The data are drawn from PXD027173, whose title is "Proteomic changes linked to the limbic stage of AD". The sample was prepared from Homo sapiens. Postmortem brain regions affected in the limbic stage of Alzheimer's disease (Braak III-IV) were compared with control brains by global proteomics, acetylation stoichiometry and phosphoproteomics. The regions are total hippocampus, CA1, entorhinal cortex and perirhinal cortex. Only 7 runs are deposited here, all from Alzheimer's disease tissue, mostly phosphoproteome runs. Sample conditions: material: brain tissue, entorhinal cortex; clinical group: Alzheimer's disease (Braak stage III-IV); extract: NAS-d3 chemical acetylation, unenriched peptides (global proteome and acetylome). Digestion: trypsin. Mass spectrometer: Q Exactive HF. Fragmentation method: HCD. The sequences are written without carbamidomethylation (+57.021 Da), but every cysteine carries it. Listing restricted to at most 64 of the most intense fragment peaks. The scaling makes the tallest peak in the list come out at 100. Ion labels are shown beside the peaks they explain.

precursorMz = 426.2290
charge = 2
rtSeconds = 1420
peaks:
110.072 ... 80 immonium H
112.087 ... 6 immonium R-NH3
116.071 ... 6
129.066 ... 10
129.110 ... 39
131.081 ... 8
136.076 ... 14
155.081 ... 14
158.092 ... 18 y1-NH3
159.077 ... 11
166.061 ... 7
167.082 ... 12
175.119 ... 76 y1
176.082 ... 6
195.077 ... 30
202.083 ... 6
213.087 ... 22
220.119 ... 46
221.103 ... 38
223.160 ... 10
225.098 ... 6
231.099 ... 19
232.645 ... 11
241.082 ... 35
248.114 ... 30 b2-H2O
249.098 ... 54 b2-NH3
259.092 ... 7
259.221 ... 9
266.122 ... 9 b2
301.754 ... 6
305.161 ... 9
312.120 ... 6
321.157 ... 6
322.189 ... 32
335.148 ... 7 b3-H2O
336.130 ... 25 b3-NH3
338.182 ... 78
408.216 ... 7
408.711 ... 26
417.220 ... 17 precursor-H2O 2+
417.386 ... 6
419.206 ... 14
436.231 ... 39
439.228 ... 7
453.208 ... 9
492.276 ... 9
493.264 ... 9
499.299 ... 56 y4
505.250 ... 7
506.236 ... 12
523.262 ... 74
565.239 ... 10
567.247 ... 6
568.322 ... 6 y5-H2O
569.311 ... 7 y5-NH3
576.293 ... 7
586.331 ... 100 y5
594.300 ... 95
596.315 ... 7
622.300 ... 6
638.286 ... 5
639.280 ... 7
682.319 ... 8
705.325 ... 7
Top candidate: QHSPNLR, highly likely, 90%
Modified residues: none; Theoretical neutral mass: 850.4409 Da; Share of listed intensity explained: 36%; Cleavages seen: 3 of 6; Protein match: Nebulette (NEBL, O76041); Position in protein: 951-957; Taxon: Homo sapiens; Peptide ends: one end was not made by the enzyme; Residues whose order the peaks leave open: Q1-H2, P4-L6